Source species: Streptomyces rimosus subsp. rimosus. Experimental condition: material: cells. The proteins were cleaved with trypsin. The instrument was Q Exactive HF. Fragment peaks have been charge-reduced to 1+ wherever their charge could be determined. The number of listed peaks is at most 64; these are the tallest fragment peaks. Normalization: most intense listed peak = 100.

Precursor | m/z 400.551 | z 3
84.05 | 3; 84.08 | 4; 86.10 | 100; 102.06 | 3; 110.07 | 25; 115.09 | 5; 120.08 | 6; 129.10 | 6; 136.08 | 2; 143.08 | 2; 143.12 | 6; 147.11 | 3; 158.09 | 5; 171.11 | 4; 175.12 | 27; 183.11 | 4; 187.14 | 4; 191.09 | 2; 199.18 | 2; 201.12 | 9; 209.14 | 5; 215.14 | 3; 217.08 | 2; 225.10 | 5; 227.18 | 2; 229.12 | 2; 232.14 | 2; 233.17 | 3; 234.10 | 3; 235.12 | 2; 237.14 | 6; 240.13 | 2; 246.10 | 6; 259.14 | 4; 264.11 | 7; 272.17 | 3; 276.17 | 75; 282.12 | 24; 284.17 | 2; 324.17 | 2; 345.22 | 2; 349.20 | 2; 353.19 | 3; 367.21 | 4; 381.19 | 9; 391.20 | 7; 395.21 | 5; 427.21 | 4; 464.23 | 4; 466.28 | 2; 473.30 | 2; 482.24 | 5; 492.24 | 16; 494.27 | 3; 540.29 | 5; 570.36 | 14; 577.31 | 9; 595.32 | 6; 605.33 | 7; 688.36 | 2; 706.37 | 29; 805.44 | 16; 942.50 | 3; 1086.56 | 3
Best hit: LGSHVTITDTR
Confidence: 99%
Alternatives: none
Modified residues: none | Calculated mass: 1198.6306 Da | Matched intensity: 81% | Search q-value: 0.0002 | Source protein: Ribosome-binding factor A (rbfA, A0ABY3YX33) | Residues: 31-41 | Taxon: Streptomyces rimosus | Neutral mass: 1198.631 Da
Assigned peaks:
86.10	immonium L/I
110.07	immonium H
143.12	a(2)
158.09	y(1)-NH3
171.11	b(2)
175.12	y(1)
183.11	internal VT-H2O
187.14	internal TI-CO
201.12	internal VT
209.14	internal HV-CO
215.14	internal TI
217.08	internal TD
225.10	internal SH
237.14	internal HV
240.13	b(3)-H2O
259.14	y(2)-NH3
264.11	internal GSH-H2O
276.17	y(2)
282.12	internal GSH
324.17	internal SHV
367.21	a(4)
381.19	internal GSHV
391.20	y(3)
395.21	b(4)
466.28	a(5)
492.24	y(4)
494.27	b(5)
577.31	b(6)-H2O
595.32	b(6)
605.33	y(5)
688.36	y(6)-H2O
706.37	y(6)
805.44	y(7)
942.50	y(8)
1086.56	y(10)